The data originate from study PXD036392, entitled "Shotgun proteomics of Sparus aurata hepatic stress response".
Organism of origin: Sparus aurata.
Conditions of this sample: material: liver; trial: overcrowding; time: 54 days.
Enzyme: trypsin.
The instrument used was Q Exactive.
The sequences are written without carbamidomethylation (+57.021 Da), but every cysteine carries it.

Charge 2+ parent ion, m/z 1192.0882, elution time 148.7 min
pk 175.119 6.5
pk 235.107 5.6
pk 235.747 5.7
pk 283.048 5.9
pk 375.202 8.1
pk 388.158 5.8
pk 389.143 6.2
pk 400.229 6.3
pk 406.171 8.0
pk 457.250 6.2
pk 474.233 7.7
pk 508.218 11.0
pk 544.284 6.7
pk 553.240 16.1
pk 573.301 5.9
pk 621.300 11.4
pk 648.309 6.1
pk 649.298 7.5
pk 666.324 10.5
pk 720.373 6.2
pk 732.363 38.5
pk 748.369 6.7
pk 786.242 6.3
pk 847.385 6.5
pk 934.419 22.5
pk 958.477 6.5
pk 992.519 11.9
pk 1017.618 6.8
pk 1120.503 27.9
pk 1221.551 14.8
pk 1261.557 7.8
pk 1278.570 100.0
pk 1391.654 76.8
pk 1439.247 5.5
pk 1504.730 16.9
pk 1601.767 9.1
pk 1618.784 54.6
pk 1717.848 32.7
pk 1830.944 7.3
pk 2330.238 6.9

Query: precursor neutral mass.
That works out to 2382.162 Da: (m/z − 1.00728) × 2.

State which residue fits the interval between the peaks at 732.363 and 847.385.
The gap amounts to 115.022; the matching residue is aspartate (D) at residue mass 115.027.

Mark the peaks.
y1	175.119
b2	235.107
int. NFL	375.202
b4-H2O	388.158
b4-NH3	389.143
y4	400.229
b4	406.171
y5	457.250
y6	544.284
b5	553.240
b6-H2O	648.309
b6-NH3	649.298
b6	666.324
y8	732.363
b7-NH3	748.369
y9	847.385
y10	934.419
b9	992.519
y11	1120.503
y12	1221.551
y13	1278.570
y14	1391.654
y15	1504.730
y16-NH3	1601.767
y16	1618.784
y17	1717.848
y18	1830.944

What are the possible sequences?
FSGNFLVNLLGTWSDTSSGGPAR
P(correct): 0.99

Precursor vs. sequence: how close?
The m/z should be 1192.0875 in theory, so the error is +0.6 ppm.